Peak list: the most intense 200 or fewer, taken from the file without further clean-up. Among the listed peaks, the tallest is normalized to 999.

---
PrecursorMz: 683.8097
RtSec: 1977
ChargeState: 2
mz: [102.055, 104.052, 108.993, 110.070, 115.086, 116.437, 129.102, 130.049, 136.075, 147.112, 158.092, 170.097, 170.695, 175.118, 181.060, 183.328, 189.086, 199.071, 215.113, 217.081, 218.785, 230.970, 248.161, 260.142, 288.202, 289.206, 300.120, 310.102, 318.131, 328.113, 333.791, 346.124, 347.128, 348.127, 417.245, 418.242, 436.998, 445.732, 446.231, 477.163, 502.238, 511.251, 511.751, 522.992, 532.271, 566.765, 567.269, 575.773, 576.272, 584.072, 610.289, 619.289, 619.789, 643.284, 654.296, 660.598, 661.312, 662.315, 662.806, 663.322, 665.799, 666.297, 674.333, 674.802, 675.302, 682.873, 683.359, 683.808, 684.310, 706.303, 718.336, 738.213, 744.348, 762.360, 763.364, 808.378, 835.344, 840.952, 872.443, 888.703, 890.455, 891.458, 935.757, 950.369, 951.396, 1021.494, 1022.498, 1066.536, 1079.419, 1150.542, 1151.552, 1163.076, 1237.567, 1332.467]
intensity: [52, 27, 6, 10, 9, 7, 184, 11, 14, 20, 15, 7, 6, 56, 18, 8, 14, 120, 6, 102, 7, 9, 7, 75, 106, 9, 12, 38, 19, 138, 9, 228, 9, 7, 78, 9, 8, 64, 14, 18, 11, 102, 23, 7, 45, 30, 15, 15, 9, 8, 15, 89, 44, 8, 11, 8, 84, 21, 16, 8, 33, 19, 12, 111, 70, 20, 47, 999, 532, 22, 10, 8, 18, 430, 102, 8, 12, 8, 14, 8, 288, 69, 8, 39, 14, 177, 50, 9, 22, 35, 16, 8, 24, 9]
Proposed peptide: (ac)-SSEMKTEDELR
Match probability: 99%
Modifications: acetylation on the N-terminus
Theoretical neutral mass: 1365.6082 Da
Mass error: -2.5 ppm
Observed mass: 1365.605 Da
Order taken from the database: none
Fragment assignments:
102.055	a1
104.052	M immonium
130.049	b1
158.092	y1-NH3
175.118	y1
189.086	a2
199.071	b2-H2O
217.081	b2
260.142	internal MK
288.202	y2
289.206	y2 13C
318.131	a3
328.113	b3-H2O
346.124	b3
347.128	b3 13C
417.245	y3
445.732	y7++
446.231	y7++ 13C
477.163	b4
511.251	y8++
511.751	y8++ 13C
532.271	y4
566.765	y9-H2O++
567.269	y9-H2O++ 13C
575.773	y9++
576.272	y9++ 13C
619.289	y10++
619.789	y10++ 13C
661.312	y5
662.315	y5 13C
663.322	y5 13C2
674.802	p-H2O++
675.302	p-H2O++ 13C
683.808	p++
684.310	p++ 13C
706.303	b6
744.348	y6-H2O
762.360	y6
763.364	y6 13C
835.344	b7
872.443	y7-H2O
890.455	y7
891.458	y7 13C
950.369	b8
1021.494	y8
1022.498	y8 13C
1079.419	b9
1150.542	y9
1151.552	y9 13C
1237.567	y10

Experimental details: Organism of origin: Homo sapiens. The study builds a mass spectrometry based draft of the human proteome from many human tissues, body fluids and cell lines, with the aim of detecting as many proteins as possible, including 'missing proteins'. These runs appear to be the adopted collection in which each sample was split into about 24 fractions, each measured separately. Fragmentation type: HCD.